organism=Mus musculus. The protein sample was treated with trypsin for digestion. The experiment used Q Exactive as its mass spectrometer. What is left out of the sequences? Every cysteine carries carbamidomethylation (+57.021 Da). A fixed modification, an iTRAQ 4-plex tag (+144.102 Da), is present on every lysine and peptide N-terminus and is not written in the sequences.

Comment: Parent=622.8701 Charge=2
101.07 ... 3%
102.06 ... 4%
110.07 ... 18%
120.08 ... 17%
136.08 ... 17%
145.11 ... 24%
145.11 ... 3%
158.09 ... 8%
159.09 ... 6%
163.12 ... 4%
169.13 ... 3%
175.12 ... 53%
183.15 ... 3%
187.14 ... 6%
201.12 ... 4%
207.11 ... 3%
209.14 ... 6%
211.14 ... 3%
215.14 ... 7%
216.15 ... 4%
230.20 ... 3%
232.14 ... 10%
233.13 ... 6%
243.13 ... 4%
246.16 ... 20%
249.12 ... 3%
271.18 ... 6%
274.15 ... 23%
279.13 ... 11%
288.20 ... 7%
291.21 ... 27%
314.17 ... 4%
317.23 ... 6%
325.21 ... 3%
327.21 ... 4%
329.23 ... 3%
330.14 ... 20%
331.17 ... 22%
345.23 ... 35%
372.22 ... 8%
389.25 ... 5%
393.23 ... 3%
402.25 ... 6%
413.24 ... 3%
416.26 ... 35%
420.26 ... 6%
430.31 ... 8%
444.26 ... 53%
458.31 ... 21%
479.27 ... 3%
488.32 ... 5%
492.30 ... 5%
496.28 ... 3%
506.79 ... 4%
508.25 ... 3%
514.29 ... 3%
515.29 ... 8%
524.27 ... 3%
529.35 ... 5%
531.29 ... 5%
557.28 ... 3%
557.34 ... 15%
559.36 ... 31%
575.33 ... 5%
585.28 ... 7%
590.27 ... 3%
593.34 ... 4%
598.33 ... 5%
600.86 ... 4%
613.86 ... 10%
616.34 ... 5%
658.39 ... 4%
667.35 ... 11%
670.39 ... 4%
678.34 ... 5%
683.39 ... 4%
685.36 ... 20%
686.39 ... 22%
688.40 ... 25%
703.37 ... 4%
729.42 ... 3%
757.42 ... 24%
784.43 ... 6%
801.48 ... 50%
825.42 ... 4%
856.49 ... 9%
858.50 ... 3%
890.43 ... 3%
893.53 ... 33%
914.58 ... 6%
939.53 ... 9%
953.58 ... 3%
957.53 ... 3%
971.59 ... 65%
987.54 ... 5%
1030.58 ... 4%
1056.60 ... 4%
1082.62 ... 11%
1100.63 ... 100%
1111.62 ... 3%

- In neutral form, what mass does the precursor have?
  Result 1243.726 Da; calc: (m/z − 1.00728) × 2.

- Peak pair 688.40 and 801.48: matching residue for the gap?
  The gap amounts to 113.08; the matching residue is leucine or isoleucine (L/I) at residue mass 113.08.

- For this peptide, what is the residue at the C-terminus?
  R, that is, arginine.

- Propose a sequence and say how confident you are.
  EGILEAVTIR
Certainty: firm, 99%

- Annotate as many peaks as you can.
  175.12 y1
288.20 y2
389.25 y3
488.32 y4
559.36 y5
688.40 y6
801.48 y7
971.59 y9
274.15 b1
331.17 b2
444.26 b3
557.34 b4
686.39 b5
757.42 b6
856.49 b7
957.53 b8
158.09 y1-NH3
271.18 y2-NH3
372.22 y3-NH3
670.39 y6-H2O
953.58 y9-H2O
939.53 b8-H2O
246.16 a1
416.26 a3
529.35 a4
658.39 a5
729.42 a6
613.86 precursor-H2O(2+)
187.14 int(TI-CO)
201.12 int(VT)
215.14 int(TI)
243.13 int(LE)
314.17 int(LEA)
413.24 int(GILE)
102.06 imm(E)
145.11 intact tag

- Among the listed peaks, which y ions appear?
  y1, y2, y3, y4, y5, y6, y7 and y9.

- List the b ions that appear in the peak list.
  b1, b2, b3, b4, b5, b6, b7 and b8.

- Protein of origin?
  Cilia- and flagella-associated protein 45 (Cfap45, Q9D9U9), residues 136 to 145.